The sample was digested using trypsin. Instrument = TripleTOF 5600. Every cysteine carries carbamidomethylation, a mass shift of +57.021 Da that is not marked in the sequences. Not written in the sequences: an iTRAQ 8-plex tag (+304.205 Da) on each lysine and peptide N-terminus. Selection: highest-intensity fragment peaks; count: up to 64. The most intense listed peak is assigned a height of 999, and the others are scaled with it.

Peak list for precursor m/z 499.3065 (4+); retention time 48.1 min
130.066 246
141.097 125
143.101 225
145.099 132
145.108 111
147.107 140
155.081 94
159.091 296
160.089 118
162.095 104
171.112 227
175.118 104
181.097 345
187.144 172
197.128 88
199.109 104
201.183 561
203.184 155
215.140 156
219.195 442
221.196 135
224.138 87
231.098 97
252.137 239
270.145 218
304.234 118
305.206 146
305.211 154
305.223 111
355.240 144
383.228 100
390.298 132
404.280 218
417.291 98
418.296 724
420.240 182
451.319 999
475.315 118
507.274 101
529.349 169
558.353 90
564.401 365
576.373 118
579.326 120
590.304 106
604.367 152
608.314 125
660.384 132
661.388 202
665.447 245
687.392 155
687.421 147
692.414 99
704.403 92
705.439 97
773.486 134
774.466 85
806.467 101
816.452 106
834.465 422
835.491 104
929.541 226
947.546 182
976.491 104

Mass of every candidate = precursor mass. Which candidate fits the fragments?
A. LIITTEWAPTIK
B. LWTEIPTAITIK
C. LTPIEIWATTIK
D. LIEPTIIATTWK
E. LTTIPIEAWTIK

B. Looking at matched b and y ions, we get 4 for A, 7 for B, 4 for C, 2 for D and 4 for E.

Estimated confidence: almost certain, 99%
What each peak is: 159.091 is imm W, 270.145 is internal PTA, 305.211 is tag ion, 383.228 is internal IPTA, 390.298 is a(1)+, 418.296 is b(1)+, 451.319 is y(1)+, 564.401 is y(2)+, 576.373 is a(2)+, 604.367 is b(2)+, 665.447 is y(3)+, 806.467 is a(4)+, 816.452 is b(4)-H2O+, 834.465 is b(4)+, 929.541 is b(5)-H2O+, 947.546 is b(5)+